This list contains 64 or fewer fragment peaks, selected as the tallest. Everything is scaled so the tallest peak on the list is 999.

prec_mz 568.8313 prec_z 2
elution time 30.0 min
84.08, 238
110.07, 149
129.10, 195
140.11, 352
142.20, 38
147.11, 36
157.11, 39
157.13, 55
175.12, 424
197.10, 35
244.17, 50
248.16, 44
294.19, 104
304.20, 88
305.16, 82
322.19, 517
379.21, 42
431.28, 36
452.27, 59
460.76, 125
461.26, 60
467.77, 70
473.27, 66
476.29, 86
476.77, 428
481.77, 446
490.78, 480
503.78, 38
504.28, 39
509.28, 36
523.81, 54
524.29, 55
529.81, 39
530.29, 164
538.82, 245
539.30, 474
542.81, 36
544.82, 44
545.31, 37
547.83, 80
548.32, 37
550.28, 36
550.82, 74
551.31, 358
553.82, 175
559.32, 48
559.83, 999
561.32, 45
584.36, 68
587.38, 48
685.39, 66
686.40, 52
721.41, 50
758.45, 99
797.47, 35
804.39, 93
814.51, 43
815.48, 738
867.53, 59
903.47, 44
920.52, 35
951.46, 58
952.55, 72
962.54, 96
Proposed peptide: no reliable match
Precursor neutral mass: 1135.648 Da

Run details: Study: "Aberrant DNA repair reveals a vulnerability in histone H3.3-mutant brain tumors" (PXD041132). Sample from Homo sapiens. The study asks how pediatric glioma histone H3.3 mutations (K27M, G34R, G34V) affect histone modifications alongside aberrant DNA repair. U2OS cells expressing SNAP-tagged wild-type or mutant H3.3 were extracted, and histone bands were profiled for post-translational modifications by label-free LC-MS/MS, with solvent blanks included. The sample: strain: U2OS; material: cells (histone gel bands from total extract). Digestion enzyme: trypsin. The peptide ions were fragmented by HCD; the mass spectrometer was Q Exactive HF.